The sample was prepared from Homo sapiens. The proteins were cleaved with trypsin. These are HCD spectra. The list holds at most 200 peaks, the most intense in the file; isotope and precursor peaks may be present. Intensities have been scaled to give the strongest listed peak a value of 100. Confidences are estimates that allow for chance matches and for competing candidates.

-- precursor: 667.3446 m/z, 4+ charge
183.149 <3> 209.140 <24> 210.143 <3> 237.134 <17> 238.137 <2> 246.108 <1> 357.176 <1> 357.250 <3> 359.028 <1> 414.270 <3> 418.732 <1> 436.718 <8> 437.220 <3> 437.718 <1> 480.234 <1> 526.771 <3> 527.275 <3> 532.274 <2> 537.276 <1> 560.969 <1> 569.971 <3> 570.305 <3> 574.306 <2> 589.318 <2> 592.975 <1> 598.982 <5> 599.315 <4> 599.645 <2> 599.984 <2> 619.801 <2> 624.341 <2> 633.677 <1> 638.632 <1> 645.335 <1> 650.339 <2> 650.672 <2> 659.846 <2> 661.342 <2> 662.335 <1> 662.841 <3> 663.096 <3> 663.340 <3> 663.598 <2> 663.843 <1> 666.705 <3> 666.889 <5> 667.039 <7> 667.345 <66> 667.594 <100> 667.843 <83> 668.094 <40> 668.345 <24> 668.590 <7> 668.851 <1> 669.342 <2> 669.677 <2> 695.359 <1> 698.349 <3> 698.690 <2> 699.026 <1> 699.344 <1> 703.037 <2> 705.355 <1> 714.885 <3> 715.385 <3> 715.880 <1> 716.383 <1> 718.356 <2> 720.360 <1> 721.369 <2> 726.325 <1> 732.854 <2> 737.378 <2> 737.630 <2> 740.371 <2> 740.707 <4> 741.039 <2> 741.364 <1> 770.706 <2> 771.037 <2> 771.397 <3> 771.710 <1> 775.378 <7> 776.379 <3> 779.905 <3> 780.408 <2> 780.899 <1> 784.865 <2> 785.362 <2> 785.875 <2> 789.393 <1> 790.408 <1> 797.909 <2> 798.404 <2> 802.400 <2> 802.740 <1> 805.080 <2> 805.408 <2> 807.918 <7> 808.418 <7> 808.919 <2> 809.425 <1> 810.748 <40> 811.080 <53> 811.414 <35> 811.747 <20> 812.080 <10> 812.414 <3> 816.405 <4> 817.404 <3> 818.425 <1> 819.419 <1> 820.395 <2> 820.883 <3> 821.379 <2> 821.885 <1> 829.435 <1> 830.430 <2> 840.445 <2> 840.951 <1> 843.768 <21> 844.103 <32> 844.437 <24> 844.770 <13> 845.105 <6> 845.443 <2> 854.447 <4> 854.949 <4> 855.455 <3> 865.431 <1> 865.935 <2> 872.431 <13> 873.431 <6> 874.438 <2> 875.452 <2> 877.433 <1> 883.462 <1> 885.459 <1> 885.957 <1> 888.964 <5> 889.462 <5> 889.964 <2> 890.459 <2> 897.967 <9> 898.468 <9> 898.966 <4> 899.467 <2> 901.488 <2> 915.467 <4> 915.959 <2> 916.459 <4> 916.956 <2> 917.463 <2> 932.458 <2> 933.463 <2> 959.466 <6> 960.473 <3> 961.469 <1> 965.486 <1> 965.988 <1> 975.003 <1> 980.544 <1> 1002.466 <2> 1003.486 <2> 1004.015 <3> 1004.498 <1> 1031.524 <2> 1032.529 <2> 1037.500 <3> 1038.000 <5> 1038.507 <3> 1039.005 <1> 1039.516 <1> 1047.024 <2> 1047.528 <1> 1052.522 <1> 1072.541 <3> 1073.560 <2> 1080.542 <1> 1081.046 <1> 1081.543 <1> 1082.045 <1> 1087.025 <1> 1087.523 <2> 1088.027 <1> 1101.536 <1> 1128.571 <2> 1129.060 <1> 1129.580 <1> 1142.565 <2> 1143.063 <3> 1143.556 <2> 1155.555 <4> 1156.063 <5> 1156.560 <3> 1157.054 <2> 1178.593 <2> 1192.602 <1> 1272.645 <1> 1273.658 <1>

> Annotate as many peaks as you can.
y3 +PIK 357.25 | y4 +G 414.27 | y5 +C(+57.02) 574.31 | y7 +GS 718.36 | y8 +G 775.38 | y9 +P 872.43 | y9^2 436.72 | y10 +S 959.47 | y10^2 480.23 | y11 +L 1072.54 | y14^2 +RSI 714.89 | y16^2 +AD 807.92 | y17^2 +D 865.43 | y19^2 +VT 965.49 | y21^2 +VM 1080.54 | y24^3 +GGR 810.75 | y25^3 +V 843.77 | b2 +HV 237.13 | b8^2 418.73 | b10 +TD 1052.52 | b10^2 526.77 | b12^2 +AD 619.80 | b14^2 +RS 741.36 | b15^2 +I 797.91 | b15^3 532.27 | b16^2 +L 854.45 | b16^3 569.97 | b17^2 +S 897.97 | b17^3 598.98 | b19^2 +PG 975.00 | b19^3 650.34 | b21^2 +GS 1047.02 | b23^2 +C(+57.02)G 1155.56 | b23^3 770.71 | y23-NH3^2 1178.59 | b6-NH3 589.32 | b7-NH3 720.36 | b14-NH3^2 732.85 | b15-NH3^2 789.39 | b17-H2O^2 888.96 | a2 209.14 | parent-H2O^4 662.84 | parent^4 667.35 | a2 iso1 210.14 | b2 iso1 238.14 | y9^2 iso1 437.22 | y9^2 iso2 437.72 | b10^2 iso1 527.28 | b16^3 iso1 570.31 | b17^3 iso1 599.32 | b17^3 iso2 599.65 | b17^3 iso3 599.98 | b19^3 iso1 650.67 | parent-H2O^4 iso1 663.10 | parent^4 iso1 667.59 | parent^4 iso2 667.84 | parent^4 iso3 668.09 | y14^2 iso1 715.39 | b23^3 iso1 771.04 | y8 iso1 776.38 | b15^2 iso1 798.40 | y16^2 iso1 808.42 | y16^2 iso2 808.92 | y16^2 iso3 809.43 | y24^3 iso1 811.08 | y24^3 iso2 811.41 | y24^3 iso3 811.75 | y25^3 iso1 844.10 | y25^3 iso2 844.44 | y25^3 iso3 844.77 | b16^2 iso1 854.95 | b16^2 iso2 855.46 | y17^2 iso1 865.94 | y9 iso1 873.43 | y9 iso2 874.44 | b17-H2O^2 iso1 889.46 | b17-H2O^2 iso2 889.96 | b17-H2O^2 iso3 890.46 | b17^2 iso1 898.47 | b17^2 iso2 898.97 | b17^2 iso3 899.47 | y10 iso1 960.47 | y10 iso2 961.47 | y19^2 iso1 965.99 | b21^2 iso1 1047.53 | y21^2 iso1 1081.05 | y21^2 iso2 1081.54 | y21^2 iso3 1082.05 | b23^2 iso1 1156.06 | b23^2 iso2 1156.56 | b23^2 iso3 1157.05

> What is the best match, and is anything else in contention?
HVGGRVMVTDADRSILSPGGSC(+57.02)GPIK (almost certain, 99%)

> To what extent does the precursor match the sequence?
+2.4 ppm, based on a calculated m/z of 667.3430.

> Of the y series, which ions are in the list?
y3, y4, y5, y7, y8, y9, y10, y11, y14, y16, y17, y19, y21, y24 and y25.